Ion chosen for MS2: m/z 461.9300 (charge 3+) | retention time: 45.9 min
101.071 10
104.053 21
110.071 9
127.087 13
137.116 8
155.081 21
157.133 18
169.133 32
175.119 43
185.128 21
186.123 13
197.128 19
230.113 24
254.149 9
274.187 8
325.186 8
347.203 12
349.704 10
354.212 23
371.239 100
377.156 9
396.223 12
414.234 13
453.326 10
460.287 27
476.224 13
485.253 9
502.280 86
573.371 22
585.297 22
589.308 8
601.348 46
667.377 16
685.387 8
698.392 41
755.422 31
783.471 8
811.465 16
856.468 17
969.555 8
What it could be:
#1 LATQLTGPVMPVR via the M+1 peak: 90%
Mods: none
Chemical formula: C61H107N17O17S
Calculated monoisotopic mass: 1381.7752 Da
From protein: Large ribosomal subunit protein eL13 (RPL13, P26373)
Assignments: y1 (175.119); y2 (274.187); y3 (371.239); y3^2+ (186.123); y4 (502.280); y5 (601.348); y6^2+ (349.704); y7 (755.422); y8 (856.468); y9 (969.555); b2 (185.128); b4 (414.234); b7 (685.387); y3-NH3 (354.212); y4-NH3 (485.253); b4-H2O (396.223); b7-H2O (667.377); a2 (157.133); internal-GP-CO (127.087); internal-GP (155.081); internal-PV-CO (169.133); internal-PV (197.128); internal-TQ (230.113); internal-GPV (254.149); Q immonium (101.071); M immonium (104.053)

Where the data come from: Species of origin: Homo sapiens. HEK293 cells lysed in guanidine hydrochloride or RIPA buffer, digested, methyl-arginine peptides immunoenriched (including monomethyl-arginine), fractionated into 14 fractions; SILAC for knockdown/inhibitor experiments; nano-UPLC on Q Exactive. The sample: strain: HEK293; material: cells; extract: total proteome; method: SILAC labelling; fraction: 06. Digest: trypsin. Fragmentation by HCD.